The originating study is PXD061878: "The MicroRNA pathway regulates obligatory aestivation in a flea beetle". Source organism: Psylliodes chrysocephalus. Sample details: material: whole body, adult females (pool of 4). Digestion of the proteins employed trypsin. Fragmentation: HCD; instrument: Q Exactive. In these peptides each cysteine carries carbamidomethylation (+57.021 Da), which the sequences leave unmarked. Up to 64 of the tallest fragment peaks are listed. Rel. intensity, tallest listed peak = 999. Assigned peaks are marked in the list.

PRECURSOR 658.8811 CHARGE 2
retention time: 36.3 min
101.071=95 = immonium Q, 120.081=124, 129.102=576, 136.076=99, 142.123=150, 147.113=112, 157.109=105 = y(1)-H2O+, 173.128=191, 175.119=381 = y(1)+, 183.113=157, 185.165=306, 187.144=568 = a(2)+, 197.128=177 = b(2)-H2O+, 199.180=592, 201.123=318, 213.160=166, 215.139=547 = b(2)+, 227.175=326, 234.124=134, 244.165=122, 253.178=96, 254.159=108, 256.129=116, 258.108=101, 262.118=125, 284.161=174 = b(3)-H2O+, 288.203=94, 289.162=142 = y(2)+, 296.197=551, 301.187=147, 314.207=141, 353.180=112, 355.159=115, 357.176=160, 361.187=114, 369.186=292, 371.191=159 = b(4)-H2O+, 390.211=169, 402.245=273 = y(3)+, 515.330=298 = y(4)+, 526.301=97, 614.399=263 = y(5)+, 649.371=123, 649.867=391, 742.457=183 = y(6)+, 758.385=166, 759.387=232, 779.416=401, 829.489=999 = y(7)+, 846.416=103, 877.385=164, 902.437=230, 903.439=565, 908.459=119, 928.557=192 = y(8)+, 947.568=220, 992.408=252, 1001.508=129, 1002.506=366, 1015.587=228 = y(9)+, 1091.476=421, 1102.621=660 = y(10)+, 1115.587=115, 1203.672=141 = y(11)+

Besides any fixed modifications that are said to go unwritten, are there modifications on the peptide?
No, none to report.

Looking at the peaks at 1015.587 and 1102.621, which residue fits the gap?
Observed 87.034, residue mass 87.032, matched to serine (S).

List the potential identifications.
ITSSVSQVILNR (prob. 0.99)
Apparently also in the isolation window: VTIVGSPEAQWK, charge 2, m/z 657.86; its peaks: y(1)+ 147.11, b(2)+ 201.12, b(3)+ 314.21, y(6)+ 758.39, y(8)+ 902.44, y(9)+ 1001.51